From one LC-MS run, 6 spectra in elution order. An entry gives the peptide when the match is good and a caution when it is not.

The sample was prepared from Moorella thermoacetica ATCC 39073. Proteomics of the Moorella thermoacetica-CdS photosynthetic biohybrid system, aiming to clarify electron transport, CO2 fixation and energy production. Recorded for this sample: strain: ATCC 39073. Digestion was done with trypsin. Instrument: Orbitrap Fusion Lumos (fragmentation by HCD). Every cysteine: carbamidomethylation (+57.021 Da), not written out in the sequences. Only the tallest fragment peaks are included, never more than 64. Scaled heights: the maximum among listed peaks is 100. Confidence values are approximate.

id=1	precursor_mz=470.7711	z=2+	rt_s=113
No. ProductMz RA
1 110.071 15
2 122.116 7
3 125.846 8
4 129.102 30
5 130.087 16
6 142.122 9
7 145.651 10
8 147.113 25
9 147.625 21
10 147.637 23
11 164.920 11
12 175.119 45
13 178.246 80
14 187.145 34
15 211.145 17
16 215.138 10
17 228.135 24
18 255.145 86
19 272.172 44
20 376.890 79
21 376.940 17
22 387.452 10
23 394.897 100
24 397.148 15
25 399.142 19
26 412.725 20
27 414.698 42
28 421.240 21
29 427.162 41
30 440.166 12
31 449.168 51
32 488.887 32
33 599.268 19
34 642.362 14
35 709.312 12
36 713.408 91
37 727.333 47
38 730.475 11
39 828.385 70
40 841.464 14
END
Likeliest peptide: VQAQRPNK (75%) / something else (25%)
What each peak is: 147.11 -> y1; 642.36 -> y5; 713.41 -> y6; 841.46 -> y7; 421.24 -> y7++; 228.14 -> b2; 129.10 -> y1-H2O; 130.09 -> y1-NH3; 412.73 -> y7-NH3++

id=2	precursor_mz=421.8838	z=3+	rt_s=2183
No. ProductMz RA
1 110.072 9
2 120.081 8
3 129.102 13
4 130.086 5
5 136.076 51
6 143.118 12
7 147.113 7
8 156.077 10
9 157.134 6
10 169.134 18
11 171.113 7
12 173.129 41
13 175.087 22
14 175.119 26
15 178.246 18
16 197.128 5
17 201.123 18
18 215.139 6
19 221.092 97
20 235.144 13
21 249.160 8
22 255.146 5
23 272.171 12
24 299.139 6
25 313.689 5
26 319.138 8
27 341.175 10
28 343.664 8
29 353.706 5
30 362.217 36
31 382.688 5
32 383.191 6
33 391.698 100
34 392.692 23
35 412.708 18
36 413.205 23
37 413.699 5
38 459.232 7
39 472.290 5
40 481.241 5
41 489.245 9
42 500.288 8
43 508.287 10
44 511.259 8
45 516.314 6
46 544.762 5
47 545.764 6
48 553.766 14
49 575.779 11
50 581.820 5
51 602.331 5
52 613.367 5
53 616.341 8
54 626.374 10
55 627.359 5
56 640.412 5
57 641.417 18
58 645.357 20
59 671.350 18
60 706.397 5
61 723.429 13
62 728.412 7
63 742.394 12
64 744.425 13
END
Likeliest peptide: unassigned

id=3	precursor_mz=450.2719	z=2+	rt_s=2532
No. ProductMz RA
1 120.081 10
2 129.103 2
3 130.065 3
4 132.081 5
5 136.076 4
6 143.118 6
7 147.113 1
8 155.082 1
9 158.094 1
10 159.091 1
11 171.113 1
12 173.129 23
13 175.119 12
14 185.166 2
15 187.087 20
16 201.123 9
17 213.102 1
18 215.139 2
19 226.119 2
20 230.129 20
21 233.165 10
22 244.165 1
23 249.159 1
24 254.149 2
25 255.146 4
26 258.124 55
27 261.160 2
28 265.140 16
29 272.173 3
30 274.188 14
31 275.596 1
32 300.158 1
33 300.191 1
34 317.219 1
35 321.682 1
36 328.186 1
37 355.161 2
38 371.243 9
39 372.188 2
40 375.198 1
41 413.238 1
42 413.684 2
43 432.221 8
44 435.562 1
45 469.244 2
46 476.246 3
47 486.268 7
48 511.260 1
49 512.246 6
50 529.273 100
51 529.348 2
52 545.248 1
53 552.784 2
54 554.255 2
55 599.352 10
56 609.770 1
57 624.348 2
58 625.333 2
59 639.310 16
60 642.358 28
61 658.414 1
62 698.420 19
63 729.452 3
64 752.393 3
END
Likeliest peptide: no peptide assigned
A peptide near this m/z would explain some peaks: TVVLDVPR, charge 2, m/z 449.77; its peaks: 175.12 -> y1; 201.12 -> b2; 272.17 -> y2; 300.19 -> b3; 371.24 -> y3; 486.27 -> y4; 599.35 -> y5; 698.42 -> y6

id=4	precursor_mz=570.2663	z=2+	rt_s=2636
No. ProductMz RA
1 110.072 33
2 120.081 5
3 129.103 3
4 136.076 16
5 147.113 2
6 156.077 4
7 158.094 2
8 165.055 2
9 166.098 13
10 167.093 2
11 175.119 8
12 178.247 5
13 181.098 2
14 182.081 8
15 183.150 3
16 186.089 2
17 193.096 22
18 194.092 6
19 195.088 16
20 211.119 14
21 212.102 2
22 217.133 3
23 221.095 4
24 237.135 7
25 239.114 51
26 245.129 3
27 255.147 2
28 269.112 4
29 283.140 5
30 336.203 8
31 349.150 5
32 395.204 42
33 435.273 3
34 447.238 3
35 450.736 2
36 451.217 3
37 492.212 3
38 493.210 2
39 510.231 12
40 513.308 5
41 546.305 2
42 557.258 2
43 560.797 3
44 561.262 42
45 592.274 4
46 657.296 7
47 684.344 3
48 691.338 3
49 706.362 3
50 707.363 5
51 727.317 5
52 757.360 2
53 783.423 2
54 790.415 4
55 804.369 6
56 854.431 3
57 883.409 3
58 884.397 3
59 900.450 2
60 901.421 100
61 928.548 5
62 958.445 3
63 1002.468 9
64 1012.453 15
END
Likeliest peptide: none found

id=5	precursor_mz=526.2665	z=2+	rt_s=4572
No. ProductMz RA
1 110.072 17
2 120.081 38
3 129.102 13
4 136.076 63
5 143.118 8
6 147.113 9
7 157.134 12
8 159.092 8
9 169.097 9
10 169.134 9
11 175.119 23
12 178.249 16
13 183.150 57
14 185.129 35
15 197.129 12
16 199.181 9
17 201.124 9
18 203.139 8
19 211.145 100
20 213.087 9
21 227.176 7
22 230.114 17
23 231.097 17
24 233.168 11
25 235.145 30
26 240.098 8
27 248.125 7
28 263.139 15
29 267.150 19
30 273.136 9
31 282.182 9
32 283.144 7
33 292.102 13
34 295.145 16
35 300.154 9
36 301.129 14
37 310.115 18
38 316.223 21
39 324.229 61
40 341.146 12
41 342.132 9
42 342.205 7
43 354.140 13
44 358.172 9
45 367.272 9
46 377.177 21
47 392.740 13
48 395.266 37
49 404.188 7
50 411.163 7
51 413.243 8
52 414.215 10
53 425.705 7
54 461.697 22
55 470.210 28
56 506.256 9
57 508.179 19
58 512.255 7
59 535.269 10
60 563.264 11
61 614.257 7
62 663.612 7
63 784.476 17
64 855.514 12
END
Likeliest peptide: unassigned

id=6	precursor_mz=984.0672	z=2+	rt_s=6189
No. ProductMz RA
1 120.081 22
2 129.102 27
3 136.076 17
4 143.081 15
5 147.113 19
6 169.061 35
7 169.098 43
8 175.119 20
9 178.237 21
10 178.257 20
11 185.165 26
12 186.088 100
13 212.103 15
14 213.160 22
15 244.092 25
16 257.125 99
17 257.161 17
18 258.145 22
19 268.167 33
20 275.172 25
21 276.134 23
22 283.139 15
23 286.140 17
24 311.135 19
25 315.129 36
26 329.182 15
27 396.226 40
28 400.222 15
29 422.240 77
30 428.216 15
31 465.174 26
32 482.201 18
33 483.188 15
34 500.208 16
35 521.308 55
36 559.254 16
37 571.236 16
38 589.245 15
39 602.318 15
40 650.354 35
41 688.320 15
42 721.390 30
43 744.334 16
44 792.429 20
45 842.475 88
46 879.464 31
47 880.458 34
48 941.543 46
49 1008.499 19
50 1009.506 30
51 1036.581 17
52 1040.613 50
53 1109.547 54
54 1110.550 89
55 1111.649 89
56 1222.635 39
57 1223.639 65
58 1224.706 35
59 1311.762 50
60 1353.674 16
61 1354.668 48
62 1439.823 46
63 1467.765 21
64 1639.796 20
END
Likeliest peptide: LFPAVQSIAVVPVGLTAER (90%)
What each peak is: 175.12 -> y1; 842.48 -> y8; 941.54 -> y9; 1040.61 -> y10; 1111.65 -> y11; 1311.76 -> y13; 1439.82 -> y14; 120.08 -> immonium F
Likely interfering peptide: GQAAGDLMITESAAEVFQK, charge 2, m/z 983.48; its peaks: 147.11 -> y1; 186.09 -> b2; 257.13 -> b3; 275.17 -> y2; 422.24 -> y3; 500.21 -> b6; 521.31 -> y4; 650.35 -> y5; 721.39 -> y6; 744.33 -> b8; 792.43 -> y7; 879.46 -> y8; 1008.50 -> y9; 1109.55 -> y10; 1222.64 -> y11; 1353.67 -> y12